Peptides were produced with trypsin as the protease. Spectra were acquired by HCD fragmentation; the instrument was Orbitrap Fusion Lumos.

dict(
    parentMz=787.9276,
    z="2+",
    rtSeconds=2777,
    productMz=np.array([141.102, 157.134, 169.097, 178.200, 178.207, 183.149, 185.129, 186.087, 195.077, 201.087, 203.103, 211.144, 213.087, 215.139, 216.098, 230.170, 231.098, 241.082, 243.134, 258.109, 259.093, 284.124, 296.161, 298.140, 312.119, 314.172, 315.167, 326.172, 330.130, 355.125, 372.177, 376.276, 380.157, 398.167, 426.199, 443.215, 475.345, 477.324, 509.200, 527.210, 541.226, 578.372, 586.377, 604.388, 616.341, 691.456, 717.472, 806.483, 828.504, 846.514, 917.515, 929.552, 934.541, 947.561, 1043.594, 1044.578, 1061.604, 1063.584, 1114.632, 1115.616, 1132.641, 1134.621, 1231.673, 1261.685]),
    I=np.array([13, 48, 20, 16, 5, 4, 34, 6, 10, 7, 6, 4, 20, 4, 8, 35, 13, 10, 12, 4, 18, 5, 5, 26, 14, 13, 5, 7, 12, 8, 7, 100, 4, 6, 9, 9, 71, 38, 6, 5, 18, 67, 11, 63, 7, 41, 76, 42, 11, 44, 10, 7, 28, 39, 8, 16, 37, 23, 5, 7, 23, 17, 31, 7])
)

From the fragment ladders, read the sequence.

The uncharged mass of the precursor at m/z 787.9276 (2+) is 1573.841 Da.

The y series goes from the C-terminus, and its starting value is water plus a proton (19.018):
y1 376.276: +357.258 = K(+229.16)
y2 475.345: +99.069 = V
y3 604.388: +129.043 = E
y4 717.472: +113.084 = L/I
y5 846.514: +129.042 = E
y6 947.561: +101.047 = T
y7 1061.604: +114.043 = N
y8 1132.641: +71.037 = A
y9 1261.685: +129.044 = E
Subtracting the last y ion from MH+: 313.16 = unidentified residues

b ions: N-terminus first, starting mass one proton (1.007):
b2 185.129: +184.122 = a gap that fits A + L/I (order open)
b3 314.172: +129.043 = E
b4 443.215: +129.043 = E

Reading, N- to C-terminus: <184.122>EEANTELEVK[+229.1629] (unresolved stretches are given as masses). I and L are not distinguished.

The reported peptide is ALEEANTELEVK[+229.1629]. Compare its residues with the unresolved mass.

184.122 = AL (calculated 184.121)
Calculated mass 1573.840 Da; observed 1573.841 Da.

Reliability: secure, 99%
Explained peaks: 157.13 (a_2) | 185.13 (b_2) | 186.09 (int(AN)) | 201.09 (int(EA)) | 203.10 (int(TE-CO)) | 213.09 (int(TE-H2O)) | 215.14 (int(LE-CO)) | 216.10 (int(NT)) | 230.17 (intact tag) | 231.10 (int(TE)) | 241.08 (int(EE-H2O)) | 243.13 (int(LE)) | 259.09 (int(EE)) | 296.16 (b_3-H2O) | 312.12 (int(EEA-H2O)) | 314.17 (b_3) | 330.13 (int(EEA)) | 372.18 (int(LEE)) | 376.28 (y_1) | 443.22 (b_4) | 475.35 (y_2) | 586.38 (y_3-H2O) | 604.39 (y_3) | 717.47 (y_4) | 828.50 (y_5-H2O) | 846.51 (y_5) | 929.55 (y_6-H2O) | 947.56 (y_6) | 1043.59 (y_7-H2O) | 1044.58 (y_7-NH3) | 1061.60 (y_7) | 1114.63 (y_8-H2O) | 1115.62 (y_8-NH3) | 1132.64 (y_8) | 1261.69 (y_9)